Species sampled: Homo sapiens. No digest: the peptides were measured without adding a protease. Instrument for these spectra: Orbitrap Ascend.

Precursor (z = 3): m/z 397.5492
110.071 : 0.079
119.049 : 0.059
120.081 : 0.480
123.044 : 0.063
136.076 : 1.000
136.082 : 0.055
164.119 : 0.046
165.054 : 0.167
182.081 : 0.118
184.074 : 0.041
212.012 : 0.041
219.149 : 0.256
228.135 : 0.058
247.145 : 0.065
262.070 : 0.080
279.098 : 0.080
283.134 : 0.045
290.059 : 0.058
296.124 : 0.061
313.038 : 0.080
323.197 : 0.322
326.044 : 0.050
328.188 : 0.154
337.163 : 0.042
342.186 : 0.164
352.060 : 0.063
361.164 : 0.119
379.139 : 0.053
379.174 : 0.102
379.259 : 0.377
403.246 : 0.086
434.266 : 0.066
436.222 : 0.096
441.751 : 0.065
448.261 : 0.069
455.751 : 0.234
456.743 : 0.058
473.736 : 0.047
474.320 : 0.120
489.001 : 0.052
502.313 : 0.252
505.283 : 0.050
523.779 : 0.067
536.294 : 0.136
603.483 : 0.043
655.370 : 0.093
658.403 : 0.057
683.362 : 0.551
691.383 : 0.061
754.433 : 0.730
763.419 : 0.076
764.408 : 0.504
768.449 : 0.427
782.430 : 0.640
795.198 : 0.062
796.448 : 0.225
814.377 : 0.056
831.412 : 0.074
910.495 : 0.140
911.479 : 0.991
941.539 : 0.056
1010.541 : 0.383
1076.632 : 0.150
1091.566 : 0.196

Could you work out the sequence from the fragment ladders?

Charge 3+ and m/z 397.5492 put the neutral mass of the precursor at 1189.626 Da.

y ladder from the C-terminus, baseline water + proton = 19.018:
y1 182.081: +163.063 = Y
y2 296.124: +114.043 = N
y? 831.412: +535.288 = unidentified residues
y? 1091.566: +260.154 = tentatively F + L/I, order unknown
From the last y ion to the intact peptide (MH+): 99.07 = V

The b series goes from the N-terminus, and its starting value is a proton (1.007):
b2 247.145: +246.138 = tentatively F + V, order unknown
b? 782.430: +535.285 = unidentified residues
The last b ion falls 390.19 short of MH+ minus water, which corresponds to unidentified residues

The complement of y 1091.566 lies 147.07 from b 247.145: F
The complement of y 831.412 lies 113.08 from b 247.145: L/I
The complement of y 831.412 lies 422.20 from b 782.430: unidentified residues
The complement of y 296.124 lies 113.09 from b 782.430: L/I

These singly charged ions give only part of the sequence: VFL{422.20}LNY. Read L as L or I.

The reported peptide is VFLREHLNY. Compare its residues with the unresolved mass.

- REH: calculated 422.203, observed 422.20
Its calculated mass is 1189.624 Da, and the precursor gives 1189.626.

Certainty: 0.99
Peak assignments: H immonium (110.071); F immonium (120.081); Y immonium (136.076); y1 (182.081); a2 (219.149); b2 (247.145); y2-NH3 (279.098); y2 (296.124); b7++ (448.261); b8++ (505.283); internal-LREH (536.294); a6 (754.433); b6 (782.430); y6-NH3 (814.377); y6 (831.412); y8 (1091.566)
Further peaks fit a co-eluting peptide: RVFVVGVGMTK (3+), giving b3 (403.246); y4 (436.222); b4 (502.313); b6 (658.403); y7 (691.383)